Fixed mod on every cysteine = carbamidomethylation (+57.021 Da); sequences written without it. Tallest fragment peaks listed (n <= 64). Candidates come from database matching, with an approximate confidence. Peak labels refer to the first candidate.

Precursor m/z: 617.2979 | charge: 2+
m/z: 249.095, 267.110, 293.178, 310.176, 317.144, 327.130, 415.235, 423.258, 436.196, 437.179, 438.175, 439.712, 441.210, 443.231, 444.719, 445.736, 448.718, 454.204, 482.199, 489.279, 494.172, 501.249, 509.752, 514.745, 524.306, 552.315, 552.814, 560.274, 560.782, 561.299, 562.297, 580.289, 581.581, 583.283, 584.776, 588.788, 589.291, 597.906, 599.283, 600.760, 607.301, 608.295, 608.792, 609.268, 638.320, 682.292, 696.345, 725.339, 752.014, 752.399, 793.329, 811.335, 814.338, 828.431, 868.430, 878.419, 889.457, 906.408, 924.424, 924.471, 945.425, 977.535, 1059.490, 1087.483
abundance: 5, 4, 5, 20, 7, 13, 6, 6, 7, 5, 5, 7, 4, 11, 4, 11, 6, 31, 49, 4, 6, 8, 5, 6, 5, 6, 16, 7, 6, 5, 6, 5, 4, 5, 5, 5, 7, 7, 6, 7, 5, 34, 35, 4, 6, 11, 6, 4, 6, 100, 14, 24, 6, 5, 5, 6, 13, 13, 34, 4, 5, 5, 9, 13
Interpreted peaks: 310.176: y2 | 327.130: b4-18 | 423.258: y3 | 443.231: int(PMTL) | 454.204: a5 | 482.199: b5 | 509.752: y8(2+) | 524.306: y4 | 560.274: y9(2+) | 588.788: y10(2+) | 589.291: y10(2+) M+1 | 608.295: precursor-18(2+) | 608.792: precursor-17(2+) | 638.320: y5-17 | 752.399: y6 | 793.329: b8-18 | 811.335: b8 | 889.457: y7 | 906.408: b9-18 | 924.424: b9 | 1059.490: a10 | 1087.483: b10
Leading candidate: GGTEHPMTLYK [very strong, 99%]
PTMs: none
Chemical formula: C54H84N14O17S
Precursor error: -3.8 ppm
Share of listed intensity explained: 64%
Bond coverage: 9 of 10
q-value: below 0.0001
Precursor neutral mass: 1232.581 Da

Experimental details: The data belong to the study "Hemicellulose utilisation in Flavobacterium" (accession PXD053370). Origin (species): Flavobacterium sp. F52. Sample details: strain: DSM2064 (UW101); material: whole cells; medium: minimal A medium with xyloglucan. The proteins were cleaved with trypsin. Instrument for these spectra: Orbitrap Fusion.